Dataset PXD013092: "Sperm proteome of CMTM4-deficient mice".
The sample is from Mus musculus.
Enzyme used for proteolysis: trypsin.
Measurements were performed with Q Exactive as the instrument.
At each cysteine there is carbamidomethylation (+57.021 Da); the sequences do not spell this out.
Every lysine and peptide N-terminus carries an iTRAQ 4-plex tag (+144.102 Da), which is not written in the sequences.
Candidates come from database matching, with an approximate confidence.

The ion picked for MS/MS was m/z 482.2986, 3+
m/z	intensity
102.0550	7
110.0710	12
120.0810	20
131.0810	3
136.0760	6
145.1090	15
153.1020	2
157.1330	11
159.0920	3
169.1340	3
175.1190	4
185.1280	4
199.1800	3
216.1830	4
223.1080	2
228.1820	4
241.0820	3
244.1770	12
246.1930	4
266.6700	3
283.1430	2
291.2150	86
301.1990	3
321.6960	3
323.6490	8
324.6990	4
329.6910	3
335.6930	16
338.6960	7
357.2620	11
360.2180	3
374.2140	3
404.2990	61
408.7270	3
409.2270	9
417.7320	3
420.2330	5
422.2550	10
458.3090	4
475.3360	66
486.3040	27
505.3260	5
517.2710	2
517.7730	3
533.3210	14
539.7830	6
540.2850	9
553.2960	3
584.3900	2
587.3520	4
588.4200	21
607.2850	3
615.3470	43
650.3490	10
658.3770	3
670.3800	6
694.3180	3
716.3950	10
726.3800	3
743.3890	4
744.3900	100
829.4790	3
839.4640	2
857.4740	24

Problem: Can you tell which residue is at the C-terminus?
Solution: Residue: lysine (K).

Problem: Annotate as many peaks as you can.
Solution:
- y1, 291.2150
- y2, 404.2990
- y3, 475.3360
- y4, 588.4200
- b1, 244.1770
- b2, 357.2620
- b3, 486.3040
- b4, 615.3470
- b5, 744.3900
- b6, 857.4740
- b5-H2O, 726.3800
- b6-H2O, 839.4640
- a1, 216.1830
- a3, 458.3090
- a4, 587.3520
- a5, 716.3950
- a6, 829.4790
- int(LA-CO), 157.1330
- int(LA), 185.1280
- immonium E, 102.0550
- cleaved tag, 145.1090

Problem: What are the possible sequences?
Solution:
- VLEEELLALK (99%)

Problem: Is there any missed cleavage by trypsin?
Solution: It has none.

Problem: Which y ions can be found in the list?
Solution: y1, y2, y3 and y4.